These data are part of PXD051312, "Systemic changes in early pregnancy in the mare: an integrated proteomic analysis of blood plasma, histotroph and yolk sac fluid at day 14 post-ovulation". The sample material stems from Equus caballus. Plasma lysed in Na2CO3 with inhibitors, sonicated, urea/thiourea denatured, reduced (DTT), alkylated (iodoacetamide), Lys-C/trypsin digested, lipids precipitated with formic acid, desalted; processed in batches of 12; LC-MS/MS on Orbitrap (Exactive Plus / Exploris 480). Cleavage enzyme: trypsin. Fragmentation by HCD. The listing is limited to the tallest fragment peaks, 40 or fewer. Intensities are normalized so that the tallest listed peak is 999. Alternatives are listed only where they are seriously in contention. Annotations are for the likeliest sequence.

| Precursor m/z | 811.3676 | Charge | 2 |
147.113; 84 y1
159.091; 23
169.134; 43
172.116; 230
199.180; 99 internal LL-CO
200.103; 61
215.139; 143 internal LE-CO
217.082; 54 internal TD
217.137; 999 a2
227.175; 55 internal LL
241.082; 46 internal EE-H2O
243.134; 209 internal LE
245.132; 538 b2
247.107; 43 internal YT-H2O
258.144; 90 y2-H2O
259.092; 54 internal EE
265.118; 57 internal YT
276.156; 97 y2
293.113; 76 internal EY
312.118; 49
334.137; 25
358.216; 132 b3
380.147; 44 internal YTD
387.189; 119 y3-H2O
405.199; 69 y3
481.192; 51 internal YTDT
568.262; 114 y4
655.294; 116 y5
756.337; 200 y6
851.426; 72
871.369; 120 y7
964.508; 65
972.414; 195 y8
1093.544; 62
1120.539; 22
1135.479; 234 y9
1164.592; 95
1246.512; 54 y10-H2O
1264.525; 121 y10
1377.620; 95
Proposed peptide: MLLEYTDTSYEEK, probability 99%
Modifications: none; Theoretical neutral mass: 1620.7229 Da; Precursor error: -1.4 ppm; Intensity explained: 83%; Bond coverage: 11 of 12; Order not fixed by the main ion series: M1-L2